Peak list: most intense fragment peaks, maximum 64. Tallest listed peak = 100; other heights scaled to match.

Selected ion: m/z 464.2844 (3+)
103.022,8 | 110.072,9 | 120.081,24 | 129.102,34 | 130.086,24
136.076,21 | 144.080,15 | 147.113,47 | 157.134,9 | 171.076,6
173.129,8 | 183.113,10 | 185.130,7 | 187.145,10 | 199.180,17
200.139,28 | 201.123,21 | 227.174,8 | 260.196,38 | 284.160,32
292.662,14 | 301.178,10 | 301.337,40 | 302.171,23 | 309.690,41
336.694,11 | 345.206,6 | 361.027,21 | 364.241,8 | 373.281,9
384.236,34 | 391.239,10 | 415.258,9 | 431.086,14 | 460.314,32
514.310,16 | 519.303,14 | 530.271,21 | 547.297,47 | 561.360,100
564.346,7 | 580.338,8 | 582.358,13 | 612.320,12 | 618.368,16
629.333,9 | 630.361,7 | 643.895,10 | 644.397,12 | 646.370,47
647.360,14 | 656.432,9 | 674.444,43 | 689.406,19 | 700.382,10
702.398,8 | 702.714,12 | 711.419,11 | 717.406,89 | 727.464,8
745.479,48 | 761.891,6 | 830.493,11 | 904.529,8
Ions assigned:
* 147.11 = y1 +K
* 260.20 = y2 +L
* 373.28 = y3 +L
* 187.15 = y3++
* 460.31 = y4 +S
* 561.36 = y5 +T
* 674.44 = y6 +L
* 745.48 = y7 +A
* 582.36 = y10++ +RYV
* 384.24 = b3 +NIR
* 547.30 = b4 +Y
* 646.37 = b5 +V
* 717.41 = b6 +A
* 830.49 = b7 +L
* 129.10 = y1-H2O
* 130.09 = y1-NH3
* 656.43 = y6-H2O
* 727.46 = y7-H2O
* 364.24 = y7-H2O++
* 530.27 = b4-NH3
* 629.33 = b5-NH3
* 700.38 = b6-NH3
* 200.14 = a2
* 519.30 = a4
* 618.37 = a5
* 689.41 = a6
* 157.13 = internal-AL-CO
* 173.13 = internal-SL-CO
* 183.11 = internal-SL-H2O
* 185.13 = internal-AL
* 199.18 = internal-LL-CO
* 201.12 = internal-SL
* 227.17 = internal-LL
* 284.16 = internal-LTS-H2O
* 302.17 = internal-LTS
* 415.26 = internal-LTSL
* 136.08 = immonium Y
Match: NIRYVALTSLLK
Certainty: very strong, 99%
Mods: none; Elemental formula: C64H111N17O17; Precursor mass error: -2.2 ppm; Intensity explained: 72%; Cleavages seen: 10 of 11; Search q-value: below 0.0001; Neutral mass: 1389.831 Da; Order not fixed by the main ion series: N1-I2

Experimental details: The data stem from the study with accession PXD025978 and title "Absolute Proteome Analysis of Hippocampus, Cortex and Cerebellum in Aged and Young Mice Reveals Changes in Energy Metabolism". Sample from Mus musculus. Sample conditions: strain: C57BL/10J; extract: SDS lysate, MED FASP LysC and trypsin digest. The digestion used trypsin. Precursors were fragmented using HCD; instrument: Q Exactive HF.